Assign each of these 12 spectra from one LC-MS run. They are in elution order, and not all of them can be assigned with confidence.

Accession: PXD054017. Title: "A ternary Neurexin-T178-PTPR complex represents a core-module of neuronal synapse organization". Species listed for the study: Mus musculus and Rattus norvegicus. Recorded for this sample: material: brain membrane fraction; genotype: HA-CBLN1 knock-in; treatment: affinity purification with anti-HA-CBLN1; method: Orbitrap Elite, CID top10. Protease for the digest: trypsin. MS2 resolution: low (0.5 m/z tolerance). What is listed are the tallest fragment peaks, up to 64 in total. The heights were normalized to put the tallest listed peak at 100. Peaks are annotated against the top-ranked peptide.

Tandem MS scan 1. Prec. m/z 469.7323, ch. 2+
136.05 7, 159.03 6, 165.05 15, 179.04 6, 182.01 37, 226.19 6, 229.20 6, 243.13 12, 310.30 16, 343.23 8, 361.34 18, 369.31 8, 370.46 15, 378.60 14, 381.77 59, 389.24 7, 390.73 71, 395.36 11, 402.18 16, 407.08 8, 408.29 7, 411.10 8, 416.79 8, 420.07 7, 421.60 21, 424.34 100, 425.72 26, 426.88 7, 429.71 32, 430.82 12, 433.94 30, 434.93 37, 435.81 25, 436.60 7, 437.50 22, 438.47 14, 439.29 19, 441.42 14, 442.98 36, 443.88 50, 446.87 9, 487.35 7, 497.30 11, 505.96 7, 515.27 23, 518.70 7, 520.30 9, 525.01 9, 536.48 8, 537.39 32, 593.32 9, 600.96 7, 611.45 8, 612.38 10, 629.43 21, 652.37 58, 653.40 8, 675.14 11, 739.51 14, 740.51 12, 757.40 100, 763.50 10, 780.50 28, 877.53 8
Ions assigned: 136.05 immonium Y, 159.03 b2, 182.01 y1, 310.30 y2, 390.73 y6^2, 402.18 b4, 424.34 y3, 487.35 a5, 497.30 b5-H2O, 515.27 b5, 520.30 y4-NH3, 537.39 y4, 612.38 b6-NH3, 629.43 b6, 652.37 y5, 653.40 y5+i, 739.51 b7-H2O, 757.40 b7, 780.50 y6
Best candidate: ASQDINKY - 99%
PTMs: none | Theoretical neutral mass: 937.4505 Da | Intensity explained: 46% | Observed mass: 937.450 Da | Order not shown by the fragments: A1-S2

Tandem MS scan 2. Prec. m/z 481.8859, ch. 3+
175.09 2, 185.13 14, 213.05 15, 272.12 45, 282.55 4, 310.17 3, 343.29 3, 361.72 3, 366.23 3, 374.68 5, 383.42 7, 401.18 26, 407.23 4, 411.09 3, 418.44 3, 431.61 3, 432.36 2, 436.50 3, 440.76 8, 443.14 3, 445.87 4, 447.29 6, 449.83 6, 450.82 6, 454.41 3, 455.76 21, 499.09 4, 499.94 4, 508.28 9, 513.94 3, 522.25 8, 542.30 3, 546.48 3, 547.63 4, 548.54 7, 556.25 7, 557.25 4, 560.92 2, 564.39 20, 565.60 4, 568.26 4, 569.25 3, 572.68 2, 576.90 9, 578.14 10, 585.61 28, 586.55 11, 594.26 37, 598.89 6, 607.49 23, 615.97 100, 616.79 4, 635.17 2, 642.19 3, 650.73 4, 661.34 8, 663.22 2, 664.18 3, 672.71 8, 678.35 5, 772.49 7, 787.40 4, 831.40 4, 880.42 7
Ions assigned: 175.09 y1, 185.13 a2, 213.05 b2, 272.12 y2, 401.18 y3, 564.39 y4, 578.14 b10-H2O^2 or b10-NH3^2, 607.49 y10-H2O^2, 615.97 y10^2, 672.71 y11^2, 678.35 y5, 831.40 y6, 880.42 b8
Best candidate: VITNANENYEPR with an aluminium ion in place of three protons (+23.958 Da) (unlocalised) - 90%
Observed mass: 1442.636 Da

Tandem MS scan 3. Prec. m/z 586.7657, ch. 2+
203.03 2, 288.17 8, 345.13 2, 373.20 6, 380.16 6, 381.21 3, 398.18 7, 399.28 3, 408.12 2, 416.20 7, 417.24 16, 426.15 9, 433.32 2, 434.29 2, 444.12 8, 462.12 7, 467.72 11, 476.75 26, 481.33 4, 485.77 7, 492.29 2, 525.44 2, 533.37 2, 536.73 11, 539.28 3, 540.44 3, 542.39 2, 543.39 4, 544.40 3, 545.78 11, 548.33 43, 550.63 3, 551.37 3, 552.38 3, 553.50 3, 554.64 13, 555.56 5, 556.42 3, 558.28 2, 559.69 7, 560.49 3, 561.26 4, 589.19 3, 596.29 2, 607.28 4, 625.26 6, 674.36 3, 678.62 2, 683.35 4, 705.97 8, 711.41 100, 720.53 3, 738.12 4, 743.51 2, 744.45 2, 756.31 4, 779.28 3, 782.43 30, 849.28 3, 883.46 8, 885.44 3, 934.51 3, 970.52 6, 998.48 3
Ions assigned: 203.03 b2, 288.17 y2, 373.20 b4-H2O, 417.24 y3, 444.12 b5-H2O, 462.12 b5, 476.75 y8-H2O^2, 485.77 y8^2, 548.33 y4, 607.28 b6-H2O, 625.26 b6, 711.41 y5, 756.31 b7, 782.43 y6, 883.46 y7, 885.44 b8, 970.52 y8, 998.48 b9
Best candidate: SS(fo)STAYMELR - 40%; or (fo)-SSSTAYMELR - 40%; or S(fo)SSTAYMELR - 10%
Localization is not certain.
Observed mass: 1171.517 Da

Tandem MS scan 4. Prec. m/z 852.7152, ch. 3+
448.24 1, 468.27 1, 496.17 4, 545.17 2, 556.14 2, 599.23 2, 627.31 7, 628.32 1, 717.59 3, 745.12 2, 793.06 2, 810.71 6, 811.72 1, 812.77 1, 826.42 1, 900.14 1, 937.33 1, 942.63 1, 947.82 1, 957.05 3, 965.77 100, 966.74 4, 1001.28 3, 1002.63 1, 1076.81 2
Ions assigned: 556.14 b5, 627.31 b6, 628.32 b6+i, 717.59 y15^2, 810.71 y17^2, 965.77 y20^2, 1001.28 y21^2
Best candidate: MSGEC(triox)APNVSVSVSTSHTTISGGGSR - 40%
Observed mass: 2555.124 Da

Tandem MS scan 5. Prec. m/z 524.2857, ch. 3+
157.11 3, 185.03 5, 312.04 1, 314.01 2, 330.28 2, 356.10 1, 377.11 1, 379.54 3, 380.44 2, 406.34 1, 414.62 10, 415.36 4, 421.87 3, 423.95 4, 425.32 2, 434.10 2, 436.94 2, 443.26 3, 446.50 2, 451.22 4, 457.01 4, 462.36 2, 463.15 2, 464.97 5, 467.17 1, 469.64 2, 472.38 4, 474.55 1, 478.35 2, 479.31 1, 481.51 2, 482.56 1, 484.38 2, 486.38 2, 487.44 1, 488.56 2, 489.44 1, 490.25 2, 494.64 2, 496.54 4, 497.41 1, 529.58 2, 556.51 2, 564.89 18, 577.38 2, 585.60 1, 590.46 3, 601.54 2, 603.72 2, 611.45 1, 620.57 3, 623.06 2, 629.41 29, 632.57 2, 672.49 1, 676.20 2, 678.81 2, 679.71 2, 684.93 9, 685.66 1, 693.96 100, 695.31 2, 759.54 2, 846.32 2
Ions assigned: 185.03 b2, 443.26 b4, 472.38 y8^2, 529.58 y9^2, 564.89 y10^2, 629.41 y11^2, 684.93 y12-H2O^2, 693.96 y12^2
Best candidate: ALEQ(deam)ANGELEVKIR - 65%; or ALEQAN(deam)GELEVKIR - 30%
Localization is not certain.
Observed mass: 1569.835 Da

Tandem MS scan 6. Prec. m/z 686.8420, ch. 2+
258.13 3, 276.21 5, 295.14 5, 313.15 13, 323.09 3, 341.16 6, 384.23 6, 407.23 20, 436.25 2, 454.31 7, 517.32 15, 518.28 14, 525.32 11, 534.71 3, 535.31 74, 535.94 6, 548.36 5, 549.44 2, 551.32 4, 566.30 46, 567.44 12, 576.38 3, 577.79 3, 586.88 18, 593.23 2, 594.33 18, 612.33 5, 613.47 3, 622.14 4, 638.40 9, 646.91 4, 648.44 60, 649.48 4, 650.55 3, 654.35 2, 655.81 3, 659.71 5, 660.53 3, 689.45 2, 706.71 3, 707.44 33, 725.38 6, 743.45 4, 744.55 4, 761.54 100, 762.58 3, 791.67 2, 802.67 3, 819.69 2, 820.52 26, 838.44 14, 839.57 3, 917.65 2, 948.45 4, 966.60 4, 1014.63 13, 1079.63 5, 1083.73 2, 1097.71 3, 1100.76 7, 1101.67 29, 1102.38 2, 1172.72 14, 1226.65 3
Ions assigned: 258.13 y2-H2O, 276.21 y2, 341.16 b4-H2O, 407.23 y3, 517.32 y4-H2O, 535.31 y4, 586.88 y11^2, 594.33 b7-H2O, 612.33 b7, 648.44 y5, 649.48 y5+i, 707.44 b8-H2O, 725.38 b8, 743.45 y6-H2O, 744.55 y6-NH3, 761.54 y6, 762.58 y6+i, 820.52 b9-H2O, 838.44 b9, 839.57 b9+i, 917.65 y8, 966.60 b10, 1014.63 y9, 1079.63 b11-H2O, 1083.73 y10-H2O, 1097.71 b11, 1101.67 y10, 1172.72 y11
Best candidate: EAASN(-nh3)GVLIQMEK - 75%
Observed mass: 1371.669 Da

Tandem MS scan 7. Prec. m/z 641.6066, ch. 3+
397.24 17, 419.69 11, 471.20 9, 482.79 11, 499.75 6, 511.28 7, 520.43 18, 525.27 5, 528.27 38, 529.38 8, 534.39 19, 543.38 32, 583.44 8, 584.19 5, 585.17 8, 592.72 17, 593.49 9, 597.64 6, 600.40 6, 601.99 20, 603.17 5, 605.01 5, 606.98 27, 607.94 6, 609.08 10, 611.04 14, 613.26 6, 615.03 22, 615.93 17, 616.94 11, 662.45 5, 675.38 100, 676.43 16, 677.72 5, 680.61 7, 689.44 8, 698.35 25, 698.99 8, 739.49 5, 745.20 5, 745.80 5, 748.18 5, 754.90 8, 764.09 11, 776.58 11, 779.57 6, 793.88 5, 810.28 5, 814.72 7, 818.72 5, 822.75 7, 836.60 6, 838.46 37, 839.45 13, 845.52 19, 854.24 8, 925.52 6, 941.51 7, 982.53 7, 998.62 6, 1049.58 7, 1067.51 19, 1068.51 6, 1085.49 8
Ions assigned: 397.24 y3, 419.69 y6^2, 471.20 b9^2, 482.79 y8-H2O^2, 499.75 b10^2, 511.28 y4-NH3, 528.27 y4, 529.38 y4+i, 534.39 b11-H2O^2, 543.38 b11^2, 583.44 b6-NH3, 592.72 y10^2, 600.40 b6, 662.45 y11^2, 675.38 y5, 676.43 y5+i, 698.35 b13^2, 739.49 b7, 754.90 b14-H2O^2, 764.09 b14^2, 838.46 y6, 839.45 y6+i, 845.52 b15^2 or y15-H2O^2, 925.52 y7, 941.51 b9, 982.53 y8, 998.62 b10, 1067.51 b11-H2O, 1068.51 b11-H2O+i, 1085.49 b11
Best candidate: NTATVLDSDGSYFMYSK plus an aluminium ion in place of three protons (+23.958 Da), site not determined - 90%
Observed mass: 1921.798 Da

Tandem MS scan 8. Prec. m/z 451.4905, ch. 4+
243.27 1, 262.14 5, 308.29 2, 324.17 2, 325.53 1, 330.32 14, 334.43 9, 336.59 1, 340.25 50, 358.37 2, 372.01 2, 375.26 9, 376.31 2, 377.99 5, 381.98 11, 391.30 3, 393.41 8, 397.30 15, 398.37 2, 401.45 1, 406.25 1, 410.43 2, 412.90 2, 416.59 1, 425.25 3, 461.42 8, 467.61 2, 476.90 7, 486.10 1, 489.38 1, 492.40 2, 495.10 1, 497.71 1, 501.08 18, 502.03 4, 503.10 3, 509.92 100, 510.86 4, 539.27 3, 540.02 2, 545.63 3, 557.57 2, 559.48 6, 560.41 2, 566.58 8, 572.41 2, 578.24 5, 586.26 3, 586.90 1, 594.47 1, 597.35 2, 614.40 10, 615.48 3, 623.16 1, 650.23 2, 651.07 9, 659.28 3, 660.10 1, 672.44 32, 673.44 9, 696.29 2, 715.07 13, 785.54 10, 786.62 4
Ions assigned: 262.14 y2, 375.26 y3, 376.31 y3+i, 393.41 b7^2, 461.42 y8^2, 509.92 y9^2, 559.48 b5, 560.41 b5+i, 566.58 y10^2, 651.07 b12^2, 672.44 b6, 673.44 b6+i, 715.07 b13^2, 785.54 b7, 786.62 b7+i
Best candidate: APQVYILPPPAEQLSR, carrying an aluminium ion in place of three protons (+23.958 Da) at an undetermined site - 90%
Observed mass: 1801.933 Da

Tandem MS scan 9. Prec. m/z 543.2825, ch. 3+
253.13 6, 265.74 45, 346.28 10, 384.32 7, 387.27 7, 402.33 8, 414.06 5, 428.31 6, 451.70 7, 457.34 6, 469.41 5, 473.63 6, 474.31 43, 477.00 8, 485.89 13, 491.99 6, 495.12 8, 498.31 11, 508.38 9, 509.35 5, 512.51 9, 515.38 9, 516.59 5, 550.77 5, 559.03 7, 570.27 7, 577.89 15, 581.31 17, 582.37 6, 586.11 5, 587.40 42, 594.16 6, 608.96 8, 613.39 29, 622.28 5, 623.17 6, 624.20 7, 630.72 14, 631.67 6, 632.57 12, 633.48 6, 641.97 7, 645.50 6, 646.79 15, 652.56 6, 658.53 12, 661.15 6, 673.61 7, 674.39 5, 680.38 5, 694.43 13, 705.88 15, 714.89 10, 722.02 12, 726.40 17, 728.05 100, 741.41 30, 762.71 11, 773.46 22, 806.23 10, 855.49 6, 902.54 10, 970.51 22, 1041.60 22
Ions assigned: 346.28 y3, 387.27 y7^2, 428.31 b7^2, 451.70 y8^2, 457.34 y4-NH3, 474.31 y4, 477.00 y12^3 or b8-H2O^2, 485.89 b8^2, 508.38 y9^2, 512.51 b9-H2O^2, 577.89 b10^2, 587.40 y5, 613.39 b5, 641.97 b11^2, 658.53 y6 or y11^2, 705.88 b12^2 or y12-H2O^2, 714.89 y12^2, 726.40 b6, 741.41 b13^2, 773.46 y7, 855.49 b7, 902.54 y8, 970.51 b8, 1041.60 b9
Best candidate: AKLM(ox)ELEDALQKAK plus an aluminium ion in place of three protons (+23.958 Da), site not determined - 90%
Protein's organism: Mus musculus | Observed mass: 1626.826 Da

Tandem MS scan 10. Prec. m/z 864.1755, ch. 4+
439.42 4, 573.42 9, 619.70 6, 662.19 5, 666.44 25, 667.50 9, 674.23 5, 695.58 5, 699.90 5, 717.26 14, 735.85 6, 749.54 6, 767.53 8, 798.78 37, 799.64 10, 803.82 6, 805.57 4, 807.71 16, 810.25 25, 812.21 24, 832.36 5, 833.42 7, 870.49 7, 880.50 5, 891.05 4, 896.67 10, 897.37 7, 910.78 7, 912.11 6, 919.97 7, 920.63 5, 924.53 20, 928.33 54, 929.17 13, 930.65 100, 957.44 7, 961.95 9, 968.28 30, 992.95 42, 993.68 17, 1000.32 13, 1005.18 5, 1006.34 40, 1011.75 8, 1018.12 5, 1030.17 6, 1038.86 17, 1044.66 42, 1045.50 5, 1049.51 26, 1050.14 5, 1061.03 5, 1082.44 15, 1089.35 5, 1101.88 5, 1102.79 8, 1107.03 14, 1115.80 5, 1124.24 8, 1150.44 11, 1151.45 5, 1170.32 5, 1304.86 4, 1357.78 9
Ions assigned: none
Best candidate: unknown
Observed mass: 3452.673 Da

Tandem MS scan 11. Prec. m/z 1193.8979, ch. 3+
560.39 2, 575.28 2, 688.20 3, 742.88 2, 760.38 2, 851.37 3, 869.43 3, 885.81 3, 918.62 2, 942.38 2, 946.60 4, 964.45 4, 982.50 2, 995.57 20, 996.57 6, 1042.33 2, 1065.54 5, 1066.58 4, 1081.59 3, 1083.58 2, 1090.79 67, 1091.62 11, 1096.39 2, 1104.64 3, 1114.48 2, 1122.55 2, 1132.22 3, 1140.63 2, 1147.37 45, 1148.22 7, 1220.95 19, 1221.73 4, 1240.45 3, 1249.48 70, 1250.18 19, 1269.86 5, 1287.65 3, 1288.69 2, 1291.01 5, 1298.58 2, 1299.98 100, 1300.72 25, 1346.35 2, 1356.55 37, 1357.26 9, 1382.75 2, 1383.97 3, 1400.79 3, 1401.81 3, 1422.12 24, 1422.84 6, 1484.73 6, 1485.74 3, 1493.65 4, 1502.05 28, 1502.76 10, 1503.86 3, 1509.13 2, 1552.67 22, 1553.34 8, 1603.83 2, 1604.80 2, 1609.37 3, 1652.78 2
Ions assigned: 742.88 y12^2, 851.37 b7-H2O, 869.43 b7, 964.45 b8-H2O, 982.50 b8, 995.57 y8, 996.57 y8+i, 1065.54 b9-H2O, 1066.58 b9-H2O+i, 1083.58 b9, 1090.79 y19^2, 1122.55 b10-H2O, 1140.63 b10, 1147.37 y20^2, 1220.95 y21^2, 1249.48 y22^2, 1287.65 b11, 1288.69 b11+i, 1298.58 y11, 1299.98 y23^2, 1356.55 y24^2, 1400.79 b12, 1422.12 y25^2, 1484.73 y12, 1485.74 y12+i, 1502.05 y26^2, 1552.67 y27^2
Best candidate: EFSLTC(cam)MITGFLPAEIAVDWTSN(deam)GRTEQNYK - 75%; or EFSLTC(cam)MITGFLPAEIAVDWTSNGRTEQN(deam)YK - 10%; or EFSLTC(cam)MITGFLPAEIAVDWTSNGRTEQ(deam)NYK - 10%
Localization is not certain.
Observed mass: 3578.672 Da

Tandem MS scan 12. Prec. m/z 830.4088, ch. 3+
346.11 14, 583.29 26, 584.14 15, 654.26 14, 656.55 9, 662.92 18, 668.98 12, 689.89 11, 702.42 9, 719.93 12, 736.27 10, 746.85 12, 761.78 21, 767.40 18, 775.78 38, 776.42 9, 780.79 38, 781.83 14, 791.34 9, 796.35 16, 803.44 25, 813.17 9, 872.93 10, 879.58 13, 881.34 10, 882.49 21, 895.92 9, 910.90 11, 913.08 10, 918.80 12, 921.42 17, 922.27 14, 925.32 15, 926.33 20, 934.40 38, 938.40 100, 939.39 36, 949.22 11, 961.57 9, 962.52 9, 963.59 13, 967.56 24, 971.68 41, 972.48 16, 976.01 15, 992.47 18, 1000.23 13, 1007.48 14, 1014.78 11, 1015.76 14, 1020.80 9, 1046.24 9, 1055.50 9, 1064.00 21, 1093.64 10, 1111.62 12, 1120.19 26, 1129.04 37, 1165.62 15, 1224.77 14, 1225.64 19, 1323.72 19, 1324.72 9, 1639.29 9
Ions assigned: 346.11 b3, 583.29 y10^2, 662.92 b11^2, 719.93 b12^2, 767.40 y6, 776.42 b13^2, 803.44 y14^2, 881.34 y7, 921.42 y8-NH3, 934.40 y16^2, 938.40 y8, 939.39 y8+i, 992.47 b17^2, 1093.64 b19^2, 1129.04 y19^2, 1165.62 y10, 1225.64 b10
Best candidate: TMIIYFDQ(deam)VLVNIGNNFDSER - 25%; or TMIIYFDQVLVNIGN(deam)NFDSER - 10%; or TMIIYFDQVLVN(deam)IGNNFDSER - 5%
Localization is not certain.
Observed mass: 2488.205 Da